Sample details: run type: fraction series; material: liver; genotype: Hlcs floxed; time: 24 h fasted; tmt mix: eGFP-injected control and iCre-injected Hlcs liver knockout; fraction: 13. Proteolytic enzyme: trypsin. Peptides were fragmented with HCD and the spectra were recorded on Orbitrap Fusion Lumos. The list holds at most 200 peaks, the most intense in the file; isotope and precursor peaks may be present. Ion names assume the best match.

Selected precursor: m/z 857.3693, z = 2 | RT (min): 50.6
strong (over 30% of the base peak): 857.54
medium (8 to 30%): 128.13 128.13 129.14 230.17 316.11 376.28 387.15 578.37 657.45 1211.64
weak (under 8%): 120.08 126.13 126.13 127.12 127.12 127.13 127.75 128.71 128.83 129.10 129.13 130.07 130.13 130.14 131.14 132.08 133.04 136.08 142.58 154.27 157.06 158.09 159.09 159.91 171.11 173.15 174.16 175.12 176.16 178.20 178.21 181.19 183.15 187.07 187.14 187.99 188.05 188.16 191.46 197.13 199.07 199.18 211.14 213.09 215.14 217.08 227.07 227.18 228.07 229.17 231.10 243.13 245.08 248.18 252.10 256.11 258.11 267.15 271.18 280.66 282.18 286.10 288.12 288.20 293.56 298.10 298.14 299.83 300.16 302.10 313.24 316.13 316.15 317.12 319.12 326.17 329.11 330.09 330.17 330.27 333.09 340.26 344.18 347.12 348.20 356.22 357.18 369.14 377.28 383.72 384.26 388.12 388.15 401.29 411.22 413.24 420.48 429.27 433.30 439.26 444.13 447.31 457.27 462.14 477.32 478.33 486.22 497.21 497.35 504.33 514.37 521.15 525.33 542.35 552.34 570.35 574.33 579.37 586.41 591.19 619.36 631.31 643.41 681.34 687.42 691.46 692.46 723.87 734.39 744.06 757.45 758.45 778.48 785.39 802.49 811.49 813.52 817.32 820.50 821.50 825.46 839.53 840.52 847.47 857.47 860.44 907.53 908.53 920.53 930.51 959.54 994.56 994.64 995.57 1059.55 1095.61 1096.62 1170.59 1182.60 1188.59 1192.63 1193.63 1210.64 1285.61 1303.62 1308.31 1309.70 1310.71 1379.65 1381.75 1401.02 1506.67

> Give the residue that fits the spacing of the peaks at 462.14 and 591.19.
The spacing of 129.05 matches glutamate (E), whose residue mass is 129.04.

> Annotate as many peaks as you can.
y1 = 376.28, y2 = 433.30, y3 = 504.33, y4 = 619.36, y5 = 734.39, y6 = 847.47, b2 = 347.12, b3 = 462.14, b4 = 591.19, y7-CH4SO = 930.51, y8-CH4SO = 1059.55, y9-CH4SO = 1188.59, y10-CH4SO = 1303.62, b2-H2O = 329.11, b3-H2O = 444.13, a1 = 133.04, a2 = 319.12, Imm-W = 159.09, whole tag = 230.17, reporter = 126.13, reporter = 126.13, reporter = 127.12, reporter = 127.12, reporter = 127.13, reporter = 128.13, reporter = 128.13, reporter = 129.13, reporter = 129.14, reporter = 130.13, reporter = 130.14, reporter = 131.14, y1 isotope = 377.28

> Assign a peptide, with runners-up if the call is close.
C[+57.0215]WDEEM[+15.9949]LDDAGK[+229.1629] (confidence 99%)

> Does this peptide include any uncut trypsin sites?
None were missed.